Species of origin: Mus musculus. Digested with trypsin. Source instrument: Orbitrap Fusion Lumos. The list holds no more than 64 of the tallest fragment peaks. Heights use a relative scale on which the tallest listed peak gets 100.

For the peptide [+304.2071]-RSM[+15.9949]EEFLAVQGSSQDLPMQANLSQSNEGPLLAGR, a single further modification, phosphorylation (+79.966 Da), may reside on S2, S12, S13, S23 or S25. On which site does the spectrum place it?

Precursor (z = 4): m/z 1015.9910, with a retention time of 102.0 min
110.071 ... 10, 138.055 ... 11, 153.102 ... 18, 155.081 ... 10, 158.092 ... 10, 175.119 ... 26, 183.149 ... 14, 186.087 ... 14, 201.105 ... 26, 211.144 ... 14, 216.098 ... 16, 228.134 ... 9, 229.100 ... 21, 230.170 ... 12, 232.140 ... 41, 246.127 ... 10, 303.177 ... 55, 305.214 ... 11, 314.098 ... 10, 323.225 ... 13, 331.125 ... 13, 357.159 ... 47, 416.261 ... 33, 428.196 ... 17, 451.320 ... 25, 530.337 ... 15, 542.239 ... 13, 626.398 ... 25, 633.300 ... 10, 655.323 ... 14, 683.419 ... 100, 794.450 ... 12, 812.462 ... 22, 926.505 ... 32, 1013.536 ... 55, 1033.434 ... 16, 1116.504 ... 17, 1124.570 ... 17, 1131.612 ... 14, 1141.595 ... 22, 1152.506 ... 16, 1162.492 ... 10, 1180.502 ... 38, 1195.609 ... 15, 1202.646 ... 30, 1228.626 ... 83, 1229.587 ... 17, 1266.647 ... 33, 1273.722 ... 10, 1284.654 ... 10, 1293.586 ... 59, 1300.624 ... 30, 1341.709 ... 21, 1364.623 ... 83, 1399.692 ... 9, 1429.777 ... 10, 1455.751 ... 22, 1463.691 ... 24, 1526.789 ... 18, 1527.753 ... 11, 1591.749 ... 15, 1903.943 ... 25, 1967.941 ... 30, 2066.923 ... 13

It sits on S2: [+304.2071]-RS[+79.9663]M[+15.9949]EEFLAVQGSSQDLPMQANLSQSNEGPLLAGR. With the modification on S2 there is a fit to b6 at 1180.502, b7 at 1293.586 and b8 at 1364.623; with it on S12 there is not. Placement on S2 fits b6 at 1180.502, b7 at 1293.586 and b8 at 1364.623; placement on S13 does not. S2, not S23, is consistent with y12 at 1228.626, b7 at 1293.586 and b8 at 1364.623.

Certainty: 0.99
Annotation: GP internal at 155.08, y1-NH3 at 158.09, y1 at 175.12, LP-CO internal at 183.15, QG internal at 186.09, PM-CO internal at 201.11, LP internal at 211.14, SQ internal at 216.10, VQ internal at 228.13, PM internal at 229.10, y2 at 232.14, y3 at 303.18, cleaved tag at 305.21, SQD internal at 331.13, PMQ internal at 357.16, y4 at 416.26, PMQA internal at 428.20, b2-H3PO4 at 530.34, PMQAN internal at 542.24, y6 at 626.40, PMQANL internal at 655.32, y7 at 683.42, y8-H2O at 794.45, y8 at 812.46, y9 at 926.51, y10 at 1013.54, b5 at 1033.43, b6-CH4SO at 1116.50, y11-NH3 at 1124.57, y11 at 1141.60, a6 at 1152.51, b6-H2O at 1162.49, b6 at 1180.50, b7-H3PO4 at 1195.61, y12 at 1228.63, b7-CH4SO at 1229.59, b8-H3PO4 at 1266.65, b7 at 1293.59, b8-CH4SO at 1300.62, y13 at 1341.71, b8 at 1364.62, b9-CH4SO at 1399.69, y14 at 1455.75, b9 at 1463.69, y15 at 1526.79, b10-CH4SO at 1527.75, b10 at 1591.75, b15-H3PO4 at 1967.94